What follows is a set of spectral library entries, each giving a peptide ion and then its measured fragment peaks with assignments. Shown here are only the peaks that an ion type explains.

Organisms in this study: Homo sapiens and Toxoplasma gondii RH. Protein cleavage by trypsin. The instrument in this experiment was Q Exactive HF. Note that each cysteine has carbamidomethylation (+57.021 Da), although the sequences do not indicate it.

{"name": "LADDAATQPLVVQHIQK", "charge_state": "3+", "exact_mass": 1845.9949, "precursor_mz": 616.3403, "mz_values": [129.10, 147.11, 157.13, 258.11, 300.15, 302.10, 310.21, 365.19, 373.13, 379.21, 388.25, 415.18, 464.26, 478.28, 525.31, 636.34, 653.37, 674.40, 752.45, 768.36, 851.50, 1044.62, 1061.65], "intensity_values": [14, 11, 22, 17, 20, 64, 13, 14, 37, 16, 11, 21, 18, 20, 50, 26, 31, 53, 219, 44, 169, 87, 999], "ion": ["y1-H2O", "y1", "a2", "internal DAA", "b3", "internal ADD", "internal PLV", "internal VQH", "internal ADDA", "internal QHI", "y3", "b4", "internal VVQH", "internal VQHI", "y4", "y5-NH3", "y5", "internal PLVVQH", "y6", "b8-H2O", "y7", "y9-NH3", "y9"]}
P(correct): 0.99